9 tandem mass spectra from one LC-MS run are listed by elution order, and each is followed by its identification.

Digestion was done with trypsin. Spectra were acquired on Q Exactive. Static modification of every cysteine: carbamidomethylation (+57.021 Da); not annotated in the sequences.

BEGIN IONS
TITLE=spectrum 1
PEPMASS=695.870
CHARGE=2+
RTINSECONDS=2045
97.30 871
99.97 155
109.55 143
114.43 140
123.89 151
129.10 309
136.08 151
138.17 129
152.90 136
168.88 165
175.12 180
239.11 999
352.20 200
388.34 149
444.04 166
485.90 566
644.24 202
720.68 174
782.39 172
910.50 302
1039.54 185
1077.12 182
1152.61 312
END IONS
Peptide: THLEKEITTYR, probability 0.99
Observed mass: 1389.725 Da
Fragment ions: 136.08 (imm(Y)) | 175.12 (y1+) | 239.11 (b2+) | 352.20 (b3+) | 910.50 (y7+) | 1039.54 (y8+)

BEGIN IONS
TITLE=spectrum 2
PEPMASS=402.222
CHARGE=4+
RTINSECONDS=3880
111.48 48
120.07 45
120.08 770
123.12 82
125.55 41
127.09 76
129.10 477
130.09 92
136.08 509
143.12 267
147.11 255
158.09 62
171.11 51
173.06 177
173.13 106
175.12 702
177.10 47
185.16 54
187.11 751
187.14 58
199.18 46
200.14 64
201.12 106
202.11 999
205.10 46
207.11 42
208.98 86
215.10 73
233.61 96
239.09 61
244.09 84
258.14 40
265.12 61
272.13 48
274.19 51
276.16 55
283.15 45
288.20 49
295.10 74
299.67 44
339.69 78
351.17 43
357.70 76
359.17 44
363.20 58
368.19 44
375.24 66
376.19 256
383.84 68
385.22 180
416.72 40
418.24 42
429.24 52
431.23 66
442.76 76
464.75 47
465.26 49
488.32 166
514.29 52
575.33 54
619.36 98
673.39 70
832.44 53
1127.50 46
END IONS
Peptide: DRHGLVATHMLTVR, probability 0.99
Observed mass: 1604.859 Da
Fragment ions: 158.09 (y1-NH3+) | 175.12 (y1+) | 205.10 (b3++) | 233.61 (b4++) | 272.13 (b2+) | 274.19 (y2+) | 339.69 (b6++) | 375.24 (y3+) | 416.72 (b8-H2O++) | 429.24 (y7++) | 464.75 (y8++) | 488.32 (y4+) | 514.29 (y9++) | 619.36 (y5+) | 832.44 (b8-H2O+)

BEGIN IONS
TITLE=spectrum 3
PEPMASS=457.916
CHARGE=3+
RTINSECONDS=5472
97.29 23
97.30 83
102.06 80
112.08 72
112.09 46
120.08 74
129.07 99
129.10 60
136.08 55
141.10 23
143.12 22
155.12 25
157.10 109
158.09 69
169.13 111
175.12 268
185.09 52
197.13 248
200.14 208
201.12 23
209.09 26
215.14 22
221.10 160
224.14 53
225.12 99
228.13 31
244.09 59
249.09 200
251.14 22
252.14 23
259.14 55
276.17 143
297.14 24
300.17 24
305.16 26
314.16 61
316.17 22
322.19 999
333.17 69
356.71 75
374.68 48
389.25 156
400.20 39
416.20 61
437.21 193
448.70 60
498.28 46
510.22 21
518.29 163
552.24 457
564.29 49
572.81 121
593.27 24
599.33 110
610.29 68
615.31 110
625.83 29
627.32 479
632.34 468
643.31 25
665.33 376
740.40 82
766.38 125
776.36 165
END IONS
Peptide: NIRNEINELTR, probability 0.99
Observed mass: 1370.726 Da
Fragment ions: 102.06 (imm(E)) | 112.09 (imm(R-NH3)) | 158.09 (y1-NH3+) | 175.12 (y1+) | 200.14 (a2+) | 228.13 (b2+) | 251.14 (y4-NH3++) | 259.14 (y2-NH3+) | 276.17 (y2+) | 305.16 (b5-H2O++) | 314.16 (b5++) | 389.25 (y3+) | 400.20 (internal-RNE) | 498.28 (b4+) | 518.29 (y4+) | 564.29 (y9-NH3++) | 572.81 (y9++) | 599.33 (a5+) | 610.29 (b5-NH3+) | 615.31 (y5-NH3+) | 627.32 (b5+) | 632.34 (y5+) | 740.40 (b6+)

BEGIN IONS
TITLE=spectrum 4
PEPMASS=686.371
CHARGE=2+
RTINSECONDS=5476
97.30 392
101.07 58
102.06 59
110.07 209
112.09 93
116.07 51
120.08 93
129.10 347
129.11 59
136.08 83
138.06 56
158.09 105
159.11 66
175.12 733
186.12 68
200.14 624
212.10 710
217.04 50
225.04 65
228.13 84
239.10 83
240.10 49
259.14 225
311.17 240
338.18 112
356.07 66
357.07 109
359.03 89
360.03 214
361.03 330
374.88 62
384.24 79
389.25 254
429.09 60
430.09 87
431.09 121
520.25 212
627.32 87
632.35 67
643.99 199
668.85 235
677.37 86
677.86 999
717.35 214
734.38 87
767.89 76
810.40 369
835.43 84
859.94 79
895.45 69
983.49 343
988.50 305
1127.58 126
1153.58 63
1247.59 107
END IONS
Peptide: NIRNEINELTR, probability 0.99
Observed mass: 1370.727 Da
Fragment ions: 102.06 (imm(E)) | 112.09 (imm(R-NH3)) | 158.09 (y1-NH3+) | 175.12 (y1+) | 200.14 (a2+) | 228.13 (b2+) | 259.14 (y2-NH3+) | 384.24 (b3+) | 389.25 (y3+) | 627.32 (b5+) | 677.37 (prec-H2O++) | 677.86 (prec-NH3++) | 983.49 (b8+) | 988.50 (y8+) | 1127.58 (y9-NH3+)

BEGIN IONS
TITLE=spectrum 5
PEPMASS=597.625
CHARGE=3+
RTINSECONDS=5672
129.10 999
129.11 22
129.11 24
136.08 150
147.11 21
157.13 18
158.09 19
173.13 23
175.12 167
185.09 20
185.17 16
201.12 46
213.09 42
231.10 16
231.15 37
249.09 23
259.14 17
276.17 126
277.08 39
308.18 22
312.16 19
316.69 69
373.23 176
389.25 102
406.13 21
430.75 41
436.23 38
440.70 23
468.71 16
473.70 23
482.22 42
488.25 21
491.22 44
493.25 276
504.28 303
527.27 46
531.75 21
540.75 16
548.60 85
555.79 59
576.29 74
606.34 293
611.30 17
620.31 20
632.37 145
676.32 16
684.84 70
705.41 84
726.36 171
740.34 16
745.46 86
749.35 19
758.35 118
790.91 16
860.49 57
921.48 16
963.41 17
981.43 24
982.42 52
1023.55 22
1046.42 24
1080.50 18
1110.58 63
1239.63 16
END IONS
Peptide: FKM[Oxidation]EESYDLKDTLR, probability 0.99
Observed mass: 1789.853 Da
Fragment ions: 129.11 (imm(R)) | 136.08 (imm(Y)) | 158.09 (y1-NH3+) | 175.12 (y1+) | 249.09 (internal-M[Oxidation]E-CO) | 259.14 (b2-NH3+) | 276.17 (b2+) | 277.08 (internal-M[Oxidation]E) | 308.18 (y5-NH3++) | 316.69 (y5++) | 373.23 (y6++) | 389.25 (y3+) | 406.13 (internal-M[Oxidation]EE) | 430.75 (y7++) | 488.25 (b4-CH4SO+) | 504.28 (y4+) | 548.60 (y13+++) | 555.79 (y9++) | 611.30 (y10-H2O++) | 620.31 (y10++) | 632.37 (y5+) | 676.32 (y11-NH3++) | 684.84 (y11++) | 726.36 (y12-CH4SO++) | 745.46 (y6+) | 749.35 (y12-H2O++) | 758.35 (y12++) | 860.49 (y7+) | 1023.55 (y8+) | 1046.42 (b8+) | 1110.58 (y9+) | 1239.63 (y10+)

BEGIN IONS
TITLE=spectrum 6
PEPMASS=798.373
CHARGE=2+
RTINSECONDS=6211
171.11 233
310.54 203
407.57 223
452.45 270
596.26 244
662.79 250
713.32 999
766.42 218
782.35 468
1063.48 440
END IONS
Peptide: GLTGGFGSHSVCGGFR, probability 0.90
Observed mass: 1594.731 Da
Fragment ions: 171.11 (b2+) | 596.26 (y5+) | 662.79 (y13++) | 713.32 (y14++) | 782.35 (y7+) | 1063.48 (y10+)

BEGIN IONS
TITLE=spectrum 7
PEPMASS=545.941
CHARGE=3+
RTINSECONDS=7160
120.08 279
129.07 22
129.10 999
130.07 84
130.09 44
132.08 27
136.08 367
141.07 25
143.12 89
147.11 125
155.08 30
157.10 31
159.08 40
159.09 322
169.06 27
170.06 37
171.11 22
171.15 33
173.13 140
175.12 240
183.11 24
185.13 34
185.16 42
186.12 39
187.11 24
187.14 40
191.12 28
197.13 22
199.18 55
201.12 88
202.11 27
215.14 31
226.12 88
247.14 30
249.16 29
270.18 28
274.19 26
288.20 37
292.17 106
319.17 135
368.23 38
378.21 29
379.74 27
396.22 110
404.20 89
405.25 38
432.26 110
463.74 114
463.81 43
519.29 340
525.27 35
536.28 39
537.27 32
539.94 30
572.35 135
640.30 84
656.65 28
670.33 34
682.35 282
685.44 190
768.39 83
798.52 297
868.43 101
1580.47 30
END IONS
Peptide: [Gln->pyro-Glu]-QGKVEDKWYSLSGR, probability 0.99
Observed mass: 1634.801 Da
Fragment ions: 136.08 (imm(Y)) | 141.07 (a2+) | 159.09 (imm(W)) | 169.06 (b2+) | 175.12 (y1+) | 319.17 (y3+) | 368.23 (a4+) | 378.21 (b4-H2O+) | 396.22 (b4+) | 432.26 (y4+) | 519.29 (y5+) | 525.27 (b5+) | 539.94 (prec-H2O+++) | 640.30 (b6+) | 670.33 (y11++) | 682.35 (y6+) | 768.39 (b7+) | 868.43 (y7+)

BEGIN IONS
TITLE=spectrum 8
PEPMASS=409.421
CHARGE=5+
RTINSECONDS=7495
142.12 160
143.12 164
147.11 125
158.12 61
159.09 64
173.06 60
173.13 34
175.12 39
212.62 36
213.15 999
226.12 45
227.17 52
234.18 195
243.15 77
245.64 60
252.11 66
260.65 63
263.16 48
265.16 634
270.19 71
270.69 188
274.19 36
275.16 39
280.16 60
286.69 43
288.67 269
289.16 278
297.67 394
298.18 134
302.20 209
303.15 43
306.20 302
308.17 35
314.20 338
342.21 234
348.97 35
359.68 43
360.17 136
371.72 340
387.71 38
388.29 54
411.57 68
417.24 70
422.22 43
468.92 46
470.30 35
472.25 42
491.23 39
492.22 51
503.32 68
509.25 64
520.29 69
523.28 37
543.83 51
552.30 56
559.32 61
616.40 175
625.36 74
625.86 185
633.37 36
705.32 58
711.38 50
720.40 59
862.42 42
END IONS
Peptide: GIHNSIGDYRWQLDKIK, probability 0.90
Observed mass: 2042.069 Da
Fragment ions: 143.12 (a2+) | 147.11 (y1+) | 159.09 (imm(W)) | 308.17 (b3+) | 388.29 (y3+) | 417.24 (y9+++) | 422.22 (b4+) | 491.23 (b5-H2O+) | 492.22 (b5-NH3+) | 503.32 (y4+) | 509.25 (b5+) | 543.83 (y8++) | 616.40 (y5+) | 625.36 (y9++) | 711.38 (y11++)

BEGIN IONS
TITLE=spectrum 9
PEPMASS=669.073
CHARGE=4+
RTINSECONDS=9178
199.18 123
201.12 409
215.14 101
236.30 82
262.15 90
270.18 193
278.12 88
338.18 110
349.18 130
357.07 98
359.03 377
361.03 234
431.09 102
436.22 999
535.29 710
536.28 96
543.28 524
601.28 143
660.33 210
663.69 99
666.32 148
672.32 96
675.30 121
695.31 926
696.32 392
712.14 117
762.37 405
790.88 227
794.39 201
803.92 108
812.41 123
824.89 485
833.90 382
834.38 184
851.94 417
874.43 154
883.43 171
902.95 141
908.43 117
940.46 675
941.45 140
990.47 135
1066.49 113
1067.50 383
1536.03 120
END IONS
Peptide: LLEGEEHRLCEGVGSVNVCVSSSR, probability 0.90
Observed mass: 2672.263 Da
Fragment ions: 199.18 (a2+) | 262.15 (y2+) | 349.18 (y3+) | 436.22 (y4+) | 535.29 (y5+) | 660.33 (b18+++) | 695.31 (y6+) | 794.39 (y7+) | 824.89 (b15-H2O++) | 833.90 (b15++) | 874.43 (b16-H2O++) | 883.43 (b16++) | 908.43 (y8+) | 940.46 (b17++) | 990.47 (y9-NH3+)